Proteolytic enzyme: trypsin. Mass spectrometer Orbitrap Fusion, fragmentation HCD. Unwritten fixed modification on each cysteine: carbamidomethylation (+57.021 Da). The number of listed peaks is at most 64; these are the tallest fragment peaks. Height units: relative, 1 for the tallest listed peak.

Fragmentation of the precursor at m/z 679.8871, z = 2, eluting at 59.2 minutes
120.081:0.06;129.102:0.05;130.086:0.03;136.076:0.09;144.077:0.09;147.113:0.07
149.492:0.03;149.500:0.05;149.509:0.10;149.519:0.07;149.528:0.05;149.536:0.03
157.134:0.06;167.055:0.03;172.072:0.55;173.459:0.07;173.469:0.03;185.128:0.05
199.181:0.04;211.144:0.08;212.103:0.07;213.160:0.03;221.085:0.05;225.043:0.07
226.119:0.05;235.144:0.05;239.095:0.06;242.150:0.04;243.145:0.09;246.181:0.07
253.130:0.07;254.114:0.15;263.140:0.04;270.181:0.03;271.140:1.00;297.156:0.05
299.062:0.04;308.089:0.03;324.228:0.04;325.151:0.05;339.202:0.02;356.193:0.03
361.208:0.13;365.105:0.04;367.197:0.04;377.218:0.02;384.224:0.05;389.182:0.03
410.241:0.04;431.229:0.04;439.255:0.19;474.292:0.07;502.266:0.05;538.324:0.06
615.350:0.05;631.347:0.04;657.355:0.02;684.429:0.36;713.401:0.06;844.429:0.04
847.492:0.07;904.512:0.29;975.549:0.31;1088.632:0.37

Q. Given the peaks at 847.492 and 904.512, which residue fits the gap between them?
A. Subtraction gives 57.020, which matches the residue mass of glycine (G) (57.021).

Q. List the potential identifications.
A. NGVLAGYPLIDVK
Posterior probability: 99%
Other contenders: none

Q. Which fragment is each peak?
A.
- 271.140: b3
- 172.072: b2
- 1088.632: y10
- 684.429: y6
- 975.549: y9
- 904.512: y8
- 439.255: internal-PLID
- 254.114: b3-NH3
- 361.208: y3
- 136.076: imm Y
- 243.145: a3
- 144.077: a2
- 211.144: internal-PL
- 847.492: y7
- 474.292: y4
- 147.113: y1
- 246.181: y2
- 253.130: b3-H2O
- 157.134: internal-LA-CO
- 538.324: internal-PLIDV
- 384.224: b4
- 185.128: internal-LA
- 129.102: y1-H2O
- 367.197: b4-NH3
- 242.150: internal-LAG
- 324.228: internal-PLI
- 431.229: internal-GYPL
- 389.182: internal-AGYP
- 270.181: internal-GVL
- 213.160: internal-VL
- 130.086: y1-NH3

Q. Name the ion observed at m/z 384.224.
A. That's b4 at m/z 384.224, in other words the first 4 residues (NGVL), charge 1+.

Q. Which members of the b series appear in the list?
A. b2, b3 and b4.

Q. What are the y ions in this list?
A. y1, y2, y3, y4, y6, y7, y8, y9 and y10.

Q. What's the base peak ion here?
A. At m/z 271.140: b3, corresponding to the first 3 residues (NGV), charge 1+.